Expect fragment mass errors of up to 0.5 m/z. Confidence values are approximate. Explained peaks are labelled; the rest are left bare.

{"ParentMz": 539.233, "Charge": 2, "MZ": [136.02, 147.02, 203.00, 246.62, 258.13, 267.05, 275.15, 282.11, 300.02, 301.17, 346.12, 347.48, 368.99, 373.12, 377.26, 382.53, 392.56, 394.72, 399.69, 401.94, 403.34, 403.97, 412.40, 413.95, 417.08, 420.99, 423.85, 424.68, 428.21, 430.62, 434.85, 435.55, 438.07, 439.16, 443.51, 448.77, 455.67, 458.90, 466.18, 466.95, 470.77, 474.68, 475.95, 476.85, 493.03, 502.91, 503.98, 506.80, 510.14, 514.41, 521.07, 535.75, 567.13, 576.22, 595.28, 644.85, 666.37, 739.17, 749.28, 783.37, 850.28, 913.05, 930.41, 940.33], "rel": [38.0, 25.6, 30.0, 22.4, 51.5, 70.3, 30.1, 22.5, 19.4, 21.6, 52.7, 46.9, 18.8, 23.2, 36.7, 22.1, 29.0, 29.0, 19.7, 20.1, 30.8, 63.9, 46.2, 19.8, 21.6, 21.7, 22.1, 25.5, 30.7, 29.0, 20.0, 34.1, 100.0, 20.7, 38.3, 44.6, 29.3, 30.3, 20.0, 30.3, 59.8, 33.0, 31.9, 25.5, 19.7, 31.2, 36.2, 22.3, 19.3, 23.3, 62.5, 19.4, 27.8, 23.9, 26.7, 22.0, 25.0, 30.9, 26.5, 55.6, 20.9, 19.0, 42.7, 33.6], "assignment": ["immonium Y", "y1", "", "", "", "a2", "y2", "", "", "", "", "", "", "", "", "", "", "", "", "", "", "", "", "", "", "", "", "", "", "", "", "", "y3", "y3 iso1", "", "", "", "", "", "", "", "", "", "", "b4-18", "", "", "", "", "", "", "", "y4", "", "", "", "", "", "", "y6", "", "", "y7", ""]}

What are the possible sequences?
M(+15.99)FSEEYQK [firm, 99%]

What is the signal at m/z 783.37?
m/z 783.37: y6, the last 6 residues (SEEYQK), charge 1+.

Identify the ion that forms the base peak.
m/z 438.07 is identified as y3, representing the last 3 residues (YQK), charge 1+.

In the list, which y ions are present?
y1, y2, y3, y4, y6 and y7.